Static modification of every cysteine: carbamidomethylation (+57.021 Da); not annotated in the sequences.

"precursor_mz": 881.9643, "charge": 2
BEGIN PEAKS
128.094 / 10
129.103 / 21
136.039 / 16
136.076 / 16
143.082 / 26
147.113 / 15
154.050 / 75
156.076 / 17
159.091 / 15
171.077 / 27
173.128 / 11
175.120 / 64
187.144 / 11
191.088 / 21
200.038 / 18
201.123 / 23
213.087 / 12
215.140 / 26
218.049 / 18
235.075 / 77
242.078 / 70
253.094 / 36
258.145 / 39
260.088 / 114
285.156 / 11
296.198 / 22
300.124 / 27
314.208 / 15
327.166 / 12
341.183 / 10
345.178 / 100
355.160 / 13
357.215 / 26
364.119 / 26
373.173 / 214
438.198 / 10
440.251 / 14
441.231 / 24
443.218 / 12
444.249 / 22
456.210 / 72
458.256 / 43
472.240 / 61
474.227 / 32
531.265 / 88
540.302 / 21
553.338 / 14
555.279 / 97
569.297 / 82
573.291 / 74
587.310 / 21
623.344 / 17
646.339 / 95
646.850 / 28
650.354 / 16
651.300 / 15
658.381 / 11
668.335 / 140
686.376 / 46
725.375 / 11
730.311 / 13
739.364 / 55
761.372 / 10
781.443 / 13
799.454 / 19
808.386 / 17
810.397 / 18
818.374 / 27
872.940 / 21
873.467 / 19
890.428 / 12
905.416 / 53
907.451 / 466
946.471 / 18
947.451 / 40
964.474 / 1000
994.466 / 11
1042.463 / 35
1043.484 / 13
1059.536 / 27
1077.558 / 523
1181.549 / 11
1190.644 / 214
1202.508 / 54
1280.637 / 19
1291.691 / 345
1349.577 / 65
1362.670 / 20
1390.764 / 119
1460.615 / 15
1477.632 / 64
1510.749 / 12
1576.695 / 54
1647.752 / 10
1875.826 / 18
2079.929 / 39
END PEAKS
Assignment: DSGLVTLLGPAAHGGGGQR
Confidence: confident, 99%
Monoisotopic mass: 1761.9122 Da | Mass error: +1.1 ppm | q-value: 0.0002 | Species: Streptomyces rimosus | Order not fixed by the main ion series: D1-G3, A12-H13, G14-Q18
Peak identities: 143.082 [int. AA], 173.128 [int. VT-CO], 175.120 [y1+], 187.144 [int. TL-CO], 201.123 [int. VT], 215.140 [int. TL], 242.078 [b3-H2O+], 258.145 [int. SGL], 260.088 [b3+], 296.198 [int. LVT-H2O], 314.208 [int. LVT], 345.178 [a4+], 355.160 [b4-H2O+], 357.215 [int. SGLV], 373.173 [b4+], 444.249 [a5+], 472.240 [b5+], 474.227 [y11-NH3++], 531.265 [y6+], 555.279 [b6-H2O+], 573.291 [b6+], 587.310 [y13-NH3++], 651.300 [y7-NH3+], 658.381 [a7+], 686.376 [b7+], 739.364 [y8+], 781.443 [b8-H2O+], 799.454 [b8+], 810.397 [y9+], 890.428 [y10-NH3+], 907.451 [y10+], 947.451 [y11-NH3+], 964.474 [y11+], 1077.558 [y12+], 1190.644 [y13+], 1291.691 [y14+], 1390.764 [y15+]

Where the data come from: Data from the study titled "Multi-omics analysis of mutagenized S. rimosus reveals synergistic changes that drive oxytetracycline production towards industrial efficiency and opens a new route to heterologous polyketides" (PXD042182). Derived from Streptomyces rimosus subsp. rimosus. Recorded for this sample: material: cells. Digestion protease: trypsin. Instrument for these spectra: Q Exactive HF. Charge deconvolution was applied to those fragments whose charge was readable.